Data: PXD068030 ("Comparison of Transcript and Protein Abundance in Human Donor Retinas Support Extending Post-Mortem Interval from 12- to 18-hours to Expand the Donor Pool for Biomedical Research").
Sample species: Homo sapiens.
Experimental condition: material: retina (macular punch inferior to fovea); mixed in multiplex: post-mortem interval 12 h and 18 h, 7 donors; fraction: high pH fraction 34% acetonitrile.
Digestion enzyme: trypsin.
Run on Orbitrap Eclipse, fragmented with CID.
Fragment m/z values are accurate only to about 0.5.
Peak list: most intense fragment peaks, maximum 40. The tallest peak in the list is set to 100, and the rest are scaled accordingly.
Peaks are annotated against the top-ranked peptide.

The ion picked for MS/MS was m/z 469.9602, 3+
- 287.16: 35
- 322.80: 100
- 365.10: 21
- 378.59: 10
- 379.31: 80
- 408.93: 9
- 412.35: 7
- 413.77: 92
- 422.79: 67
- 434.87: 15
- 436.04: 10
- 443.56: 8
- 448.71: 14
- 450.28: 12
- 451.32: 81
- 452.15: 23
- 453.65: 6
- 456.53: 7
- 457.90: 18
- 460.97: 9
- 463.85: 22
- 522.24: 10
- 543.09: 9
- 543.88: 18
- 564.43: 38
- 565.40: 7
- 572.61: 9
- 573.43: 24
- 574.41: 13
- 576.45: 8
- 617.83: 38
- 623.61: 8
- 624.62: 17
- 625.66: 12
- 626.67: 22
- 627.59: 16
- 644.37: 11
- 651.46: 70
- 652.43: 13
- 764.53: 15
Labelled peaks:
y1+	451.32
y2+	564.43
y3+	651.46
y4+	764.53
b2+	573.43
b2++	287.16
b3+	644.37
b3++	322.80
b4++	379.31
b5++	422.79
b5-H2O++	413.77
y1+ isotope	452.15
y2+ isotope	565.40
y3+ isotope	652.43
ID: [TMTpro]-MHALSLK[TMTpro] (99%)
Elemental formula: C51[13C]14H112N12[15N]4O15S
Theoretical neutral mass: 1406.8565 Da
Bond coverage: 5 of 6
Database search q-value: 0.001
Residues the ladder does not order: M1-H2